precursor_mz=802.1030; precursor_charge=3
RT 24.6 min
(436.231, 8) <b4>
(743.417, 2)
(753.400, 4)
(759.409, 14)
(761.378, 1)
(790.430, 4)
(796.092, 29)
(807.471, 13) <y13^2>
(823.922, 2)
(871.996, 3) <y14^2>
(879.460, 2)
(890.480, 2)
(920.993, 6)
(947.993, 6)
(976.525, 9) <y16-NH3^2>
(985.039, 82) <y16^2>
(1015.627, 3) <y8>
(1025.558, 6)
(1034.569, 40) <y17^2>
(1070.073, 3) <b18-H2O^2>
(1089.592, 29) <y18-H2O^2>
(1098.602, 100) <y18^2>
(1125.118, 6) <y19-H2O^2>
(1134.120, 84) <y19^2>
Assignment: HAQVPEEARELEKELRQITK
Confidence: 0.90
Chemical formula: C103H174N32O34 | Explained intensity: 83% | Taxon: Arabidopsis thaliana | Order not fixed by the main ion series: P5-E6, A8-E12, K13-K20

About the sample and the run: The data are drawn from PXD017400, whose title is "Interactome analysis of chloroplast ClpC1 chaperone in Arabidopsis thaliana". The sample originates from Arabidopsis thaliana. Sample details: material: rosette leaf, StrepTactin affinity eluate. Cleaved with trypsin. Instrument | Q Exactive.